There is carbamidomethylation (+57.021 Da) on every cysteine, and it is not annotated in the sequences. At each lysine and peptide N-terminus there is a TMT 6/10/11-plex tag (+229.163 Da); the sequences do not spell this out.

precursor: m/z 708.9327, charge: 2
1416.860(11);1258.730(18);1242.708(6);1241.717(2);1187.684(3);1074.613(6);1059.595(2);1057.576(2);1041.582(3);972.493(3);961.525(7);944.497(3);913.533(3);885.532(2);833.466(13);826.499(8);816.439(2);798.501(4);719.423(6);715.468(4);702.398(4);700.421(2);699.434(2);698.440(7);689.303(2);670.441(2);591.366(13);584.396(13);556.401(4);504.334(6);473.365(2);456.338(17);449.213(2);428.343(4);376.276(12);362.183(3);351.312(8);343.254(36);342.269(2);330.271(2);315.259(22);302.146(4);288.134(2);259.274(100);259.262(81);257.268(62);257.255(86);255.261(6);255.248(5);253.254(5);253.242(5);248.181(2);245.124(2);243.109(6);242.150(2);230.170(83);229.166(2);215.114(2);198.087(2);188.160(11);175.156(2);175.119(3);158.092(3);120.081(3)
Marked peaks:
cleaved tag: 230.170
b1: 343.254
a1: 315.259
b2: 456.338
b3: 584.396
y3: 591.366
y5: 833.466
y1: 376.276
precursor: 1416.860
b5: 826.499
b4: 698.440
y6: 961.525
y4: 719.423
y7: 1074.613
a5: 798.501
a2: 428.343
a3: 556.401
y4-NH3: 702.398
y6-NH3: 944.497
b7: 1041.582
precursor-NH3 2+: 700.421
a4: 670.441
y7-NH3: 1057.576
y5-NH3: 816.439
Proposed sequence: LIQNQNTK
Probability: 0.99
Calculated monoisotopic mass: 1415.8502 Da; Mass error: +0.5 ppm; Matched intensity: 38%; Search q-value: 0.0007; Protein: Uncharacterized protein (MGAL_10B050841, A0A8B6H8N3); Location: 240-247; Neutral mass: 1415.851 Da; Order not shown by the fragments: N6-T7

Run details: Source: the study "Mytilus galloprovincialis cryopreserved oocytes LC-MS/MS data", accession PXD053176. The sample was obtained from Mytilus galloprovincialis. Protease for the digest: trypsin. Instrument used: LTQ Orbitrap Elite.